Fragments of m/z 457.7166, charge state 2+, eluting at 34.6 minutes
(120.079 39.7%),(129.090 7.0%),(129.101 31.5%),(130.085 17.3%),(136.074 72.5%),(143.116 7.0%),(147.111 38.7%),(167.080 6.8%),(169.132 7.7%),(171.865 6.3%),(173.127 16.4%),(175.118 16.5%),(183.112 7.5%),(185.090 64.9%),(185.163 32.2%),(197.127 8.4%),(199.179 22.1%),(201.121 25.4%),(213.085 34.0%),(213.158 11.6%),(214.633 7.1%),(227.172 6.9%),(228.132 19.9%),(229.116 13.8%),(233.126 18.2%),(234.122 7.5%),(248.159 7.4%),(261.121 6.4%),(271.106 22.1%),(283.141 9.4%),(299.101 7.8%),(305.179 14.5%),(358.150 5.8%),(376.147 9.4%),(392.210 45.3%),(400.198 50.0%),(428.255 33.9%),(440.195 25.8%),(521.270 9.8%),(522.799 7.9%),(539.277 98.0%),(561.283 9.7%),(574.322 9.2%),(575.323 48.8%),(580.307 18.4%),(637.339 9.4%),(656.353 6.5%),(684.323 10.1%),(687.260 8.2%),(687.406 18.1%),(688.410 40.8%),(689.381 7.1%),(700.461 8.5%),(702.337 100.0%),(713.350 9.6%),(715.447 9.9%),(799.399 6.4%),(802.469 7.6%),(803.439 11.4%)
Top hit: DPYFSGTK
Assignment confidence: 99%
Modifications: none
Elemental formula: C42H59N9O14
Cleavages seen: 7 of 7
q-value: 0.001
Neutral mass: 913.419 Da
Peptide ends: one end was not made by the enzyme
Order taken from the database: none
Assignments: 147.111 = y1 | 248.159 = y2 | 305.179 = y3 | 392.210 = y4 | 539.277 = y5 | 702.337 = y6 | 799.399 = y7 | 400.198 = y7^2 | 213.085 = b2 | 376.147 = b3 | 129.101 = y1-H2O | 130.085 = y1-NH3 | 521.270 = y5-H2O | 684.323 = y6-H2O | 185.090 = a2 | 233.126 = int. PY-CO | 261.121 = int. PY | 120.079 = immonium F | 136.074 = immonium Y

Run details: Protein digestion was performed with trypsin. Spectra were recorded on Orbitrap Exploris 480 using HCD fragmentation.